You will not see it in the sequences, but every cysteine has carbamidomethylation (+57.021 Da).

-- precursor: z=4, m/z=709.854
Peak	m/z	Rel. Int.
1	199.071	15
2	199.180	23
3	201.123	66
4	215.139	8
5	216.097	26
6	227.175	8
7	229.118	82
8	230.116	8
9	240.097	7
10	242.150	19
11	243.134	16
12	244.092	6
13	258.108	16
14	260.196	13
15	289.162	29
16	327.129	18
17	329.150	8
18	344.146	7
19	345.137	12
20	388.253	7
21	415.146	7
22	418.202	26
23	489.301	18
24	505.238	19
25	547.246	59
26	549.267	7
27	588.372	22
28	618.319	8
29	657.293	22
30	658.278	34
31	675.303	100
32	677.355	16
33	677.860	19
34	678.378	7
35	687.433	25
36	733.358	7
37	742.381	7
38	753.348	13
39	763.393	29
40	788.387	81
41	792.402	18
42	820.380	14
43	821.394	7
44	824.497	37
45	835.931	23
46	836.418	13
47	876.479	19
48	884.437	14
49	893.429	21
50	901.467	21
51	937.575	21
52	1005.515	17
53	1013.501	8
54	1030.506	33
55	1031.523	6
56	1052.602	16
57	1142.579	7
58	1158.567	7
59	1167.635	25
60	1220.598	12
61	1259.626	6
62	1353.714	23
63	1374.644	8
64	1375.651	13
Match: LTKDFSALESQLQDTQELLQEENR via the M+1 peak
Certainty: 0.90
Runners-up: none
Modifications: none; Chemical formula: C120H195N33O46; Protein's organism: Homo sapiens; Observed mass: 2835.387 Da (M+1 peak); Order taken from the database: L1-T2, K3-A7, S10-Q11, L12-Q13, N23-R24
Annotation: 289.162 (y(2)), 418.202 (y(3)), 547.246 (y(4)), 675.303 (y(5)), 788.387 (y(6)), 901.467 (y(7)), 1030.506 (y(8)), 1158.567 (y(9)), 1259.626 (y(10)), 1374.644 (y(11)), 215.139 (b(2)), 763.393 (b(7)), 876.479 (b(8)), 1005.515 (b(9)), 1220.598 (b(11)), 657.293 (y(5)-H2O), 658.278 (y(5)-NH3), 329.150 (y(5)-H2O++), 884.437 (y(7)-NH3), 1013.501 (y(8)-NH3), 199.180 (internal LL-CO), 216.097 (internal SQ), 227.175 (internal LL), 240.097 (internal QE-H2O), 242.150 (internal QL), 243.134 (internal LE), 244.092 (internal QD), 258.108 (internal QE), 327.129 (internal ESQ-H2O), 345.137 (internal ESQ), 1375.651 (y(11) isotope)

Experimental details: The sample originates from Homo sapiens. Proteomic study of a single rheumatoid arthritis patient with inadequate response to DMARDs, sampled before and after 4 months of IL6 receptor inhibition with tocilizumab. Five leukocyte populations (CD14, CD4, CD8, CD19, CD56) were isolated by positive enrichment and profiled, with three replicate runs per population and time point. Recorded for this sample: clinical group: rheumatoid arthritis; material: CD4+ T cells; treatment: tocilizumab; time: 4 months; method: LC-MS/MS Q Exactive. Digest: trypsin. For these spectra the fragmentation method was HCD.